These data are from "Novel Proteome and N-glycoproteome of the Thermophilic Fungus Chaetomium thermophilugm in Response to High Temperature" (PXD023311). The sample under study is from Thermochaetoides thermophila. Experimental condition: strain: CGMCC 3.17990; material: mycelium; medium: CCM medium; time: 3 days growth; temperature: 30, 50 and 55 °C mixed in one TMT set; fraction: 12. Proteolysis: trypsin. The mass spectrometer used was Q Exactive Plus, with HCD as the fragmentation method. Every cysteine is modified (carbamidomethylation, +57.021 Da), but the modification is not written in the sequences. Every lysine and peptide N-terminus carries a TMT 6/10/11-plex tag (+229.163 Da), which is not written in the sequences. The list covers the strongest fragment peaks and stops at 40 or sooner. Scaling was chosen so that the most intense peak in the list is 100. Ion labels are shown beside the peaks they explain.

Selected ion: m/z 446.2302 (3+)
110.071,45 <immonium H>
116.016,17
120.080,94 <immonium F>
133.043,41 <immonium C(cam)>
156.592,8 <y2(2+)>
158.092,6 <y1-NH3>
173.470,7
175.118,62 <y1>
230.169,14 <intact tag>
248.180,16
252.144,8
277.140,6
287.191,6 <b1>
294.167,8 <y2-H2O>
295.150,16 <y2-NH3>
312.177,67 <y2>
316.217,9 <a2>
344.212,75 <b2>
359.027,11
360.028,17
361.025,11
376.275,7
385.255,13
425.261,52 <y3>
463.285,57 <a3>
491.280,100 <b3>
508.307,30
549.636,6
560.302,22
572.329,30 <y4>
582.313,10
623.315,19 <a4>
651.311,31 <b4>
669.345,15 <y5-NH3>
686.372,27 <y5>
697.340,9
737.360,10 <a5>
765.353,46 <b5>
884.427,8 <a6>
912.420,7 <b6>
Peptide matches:
1) GGFCNFIHR: 99%
Molecular formula: C57[13C]4H90N17[15N]O14S; Theoretical neutral mass: 1335.6709 Da; Intensity explained: 82%; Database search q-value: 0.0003; Neutral mass: 1335.669 Da